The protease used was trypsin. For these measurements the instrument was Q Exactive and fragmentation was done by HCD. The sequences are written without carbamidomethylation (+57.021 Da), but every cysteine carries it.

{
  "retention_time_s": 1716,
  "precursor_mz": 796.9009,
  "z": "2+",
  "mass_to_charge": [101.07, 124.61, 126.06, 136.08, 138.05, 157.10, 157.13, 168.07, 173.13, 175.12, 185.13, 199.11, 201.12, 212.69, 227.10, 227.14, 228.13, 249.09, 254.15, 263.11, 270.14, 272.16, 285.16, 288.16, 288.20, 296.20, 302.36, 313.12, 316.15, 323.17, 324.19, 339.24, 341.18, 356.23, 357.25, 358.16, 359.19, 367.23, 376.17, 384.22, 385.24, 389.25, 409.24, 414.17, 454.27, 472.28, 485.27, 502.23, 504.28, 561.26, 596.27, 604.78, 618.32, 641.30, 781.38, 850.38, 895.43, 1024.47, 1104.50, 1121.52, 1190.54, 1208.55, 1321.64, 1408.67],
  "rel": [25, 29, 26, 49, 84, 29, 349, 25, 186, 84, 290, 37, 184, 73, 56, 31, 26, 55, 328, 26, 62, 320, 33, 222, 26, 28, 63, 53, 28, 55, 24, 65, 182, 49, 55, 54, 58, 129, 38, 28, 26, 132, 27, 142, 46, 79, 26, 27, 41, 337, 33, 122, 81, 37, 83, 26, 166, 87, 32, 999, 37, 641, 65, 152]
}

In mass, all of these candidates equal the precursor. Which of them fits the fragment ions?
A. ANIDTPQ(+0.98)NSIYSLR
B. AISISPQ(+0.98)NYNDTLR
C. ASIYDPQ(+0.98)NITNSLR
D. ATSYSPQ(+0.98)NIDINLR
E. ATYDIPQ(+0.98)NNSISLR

B fits best. How many b and y ions does each candidate match? 2 for A, 18 for B, 4 for C, 2 for D and 2 for E.

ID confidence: 98%
Fragment matches: {"136.08": "immonium Y", "157.13": "a2", "173.13": "IS-CO internal", "175.12": "y1", "185.13": "b2", "199.11": "PQ(+0.98)-CO internal", "201.12": "IS internal", "227.10": "PQ(+0.98) internal", "254.15": "b3-H2O", "270.14": "SIS-H2O internal", "272.16": "b3", "288.16": "SIS internal", "288.20": "y2", "357.25": "a4", "367.23": "b4-H2O", "385.24": "b4", "389.25": "y3", "454.27": "b5-H2O", "472.28": "b5", "504.28": "y4", "561.26": "y9²⁺", "596.27": "y10-NH3²⁺", "604.78": "y10²⁺", "618.32": "y5", "781.38": "y6", "895.43": "y7", "1024.47": "y8", "1104.50": "y9-NH3", "1121.52": "y9", "1190.54": "y10-H2O", "1208.55": "y10", "1321.64": "y11", "1408.67": "y12"}